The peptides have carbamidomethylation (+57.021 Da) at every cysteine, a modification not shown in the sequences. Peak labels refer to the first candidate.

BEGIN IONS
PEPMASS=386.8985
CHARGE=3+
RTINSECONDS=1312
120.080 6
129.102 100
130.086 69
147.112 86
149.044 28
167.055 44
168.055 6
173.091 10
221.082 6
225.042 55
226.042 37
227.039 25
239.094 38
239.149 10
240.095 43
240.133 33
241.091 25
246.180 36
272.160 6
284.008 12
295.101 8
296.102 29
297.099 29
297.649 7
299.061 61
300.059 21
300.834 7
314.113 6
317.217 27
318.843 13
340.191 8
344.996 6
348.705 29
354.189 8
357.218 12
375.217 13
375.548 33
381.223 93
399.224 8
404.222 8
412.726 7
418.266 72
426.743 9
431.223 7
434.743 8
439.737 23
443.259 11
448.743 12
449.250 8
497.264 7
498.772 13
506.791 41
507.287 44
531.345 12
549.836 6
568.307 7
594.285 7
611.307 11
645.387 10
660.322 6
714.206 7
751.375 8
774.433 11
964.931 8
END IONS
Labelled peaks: y1-H2O 129.102; precursor-NH3 3+ 381.223; y1 147.112; y4 418.266; y1-NH3 130.086; y9-NH3 2+ 507.287; b9 2+ 506.791; y2 246.180; b2-NH3 240.133; y3 317.217; y5 531.345; b8-NH3 2+ 448.743; y7 774.433; b5-NH3 611.307; y6 645.387; int(TA) 173.091; b2-H2O 239.149; b2-H2O 2+ 120.080; int(TAV) 272.160
Peptide candidates:
1. KQKENLTAVK - near certain, 99%
Calculated monoisotopic mass: 1157.6768 Da
Explained intensity: 47%
Bonds covered: 7 of 9
Protein's organism: Homo sapiens
Order not fixed by the main ion series: K1-K3

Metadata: The analysed material came from Homo sapiens. Protease used: trypsin. The method of fragmentation was HCD.